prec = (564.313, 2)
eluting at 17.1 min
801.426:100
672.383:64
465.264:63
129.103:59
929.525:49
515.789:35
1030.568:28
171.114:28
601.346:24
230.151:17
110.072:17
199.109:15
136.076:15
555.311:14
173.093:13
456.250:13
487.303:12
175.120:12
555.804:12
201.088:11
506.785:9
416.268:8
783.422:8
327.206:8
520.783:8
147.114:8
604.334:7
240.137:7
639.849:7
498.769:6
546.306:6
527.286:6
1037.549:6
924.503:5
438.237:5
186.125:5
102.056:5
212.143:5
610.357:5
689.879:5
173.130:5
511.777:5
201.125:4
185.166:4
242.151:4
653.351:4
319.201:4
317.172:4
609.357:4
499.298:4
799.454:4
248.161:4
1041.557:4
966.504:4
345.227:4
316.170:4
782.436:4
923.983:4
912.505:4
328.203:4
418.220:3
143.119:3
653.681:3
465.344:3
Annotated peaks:
- 801.426: y8
- 672.383: y7
- 465.264: y9 2+
- 929.525: y9
- 515.789: y10 2+
- 1030.568: y10
- 171.114: a2
- 601.346: y6
- 230.151: internal TK
- 199.109: b2
- 555.311: precursor-H2O 2+
- 173.093: internal EA-CO
- 456.250: b4
- 487.303: y5
- 175.120: y1
- 555.804: precursor-NH3 2+
- 201.088: internal EA
- 506.785: y10-H2O 2+
- 416.268: y4
- 783.422: y8-H2O
- 327.206: b3
- 527.286: b5
- 438.237: b4-H2O
- 102.056: immonium E
- 212.143: internal TK-H2O
- 242.151: internal AGL
- 345.227: y3
- 912.505: y9-NH3
- 328.203: y3-NH3
Top candidate: PTKEANAAGLR
Assignment confidence: firm, 99%
Alternatives: none
Chemical formula: C47H82N16O16
Matched intensity: 71%
Backbone bonds with an ion: 9 of 10
Order not shown by the fragments: G9-L10

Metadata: Species sampled: Acididesulfobacillus acetoxydans. The digestion used trypsin. These are HCD spectra acquired on Orbitrap Exploris 480.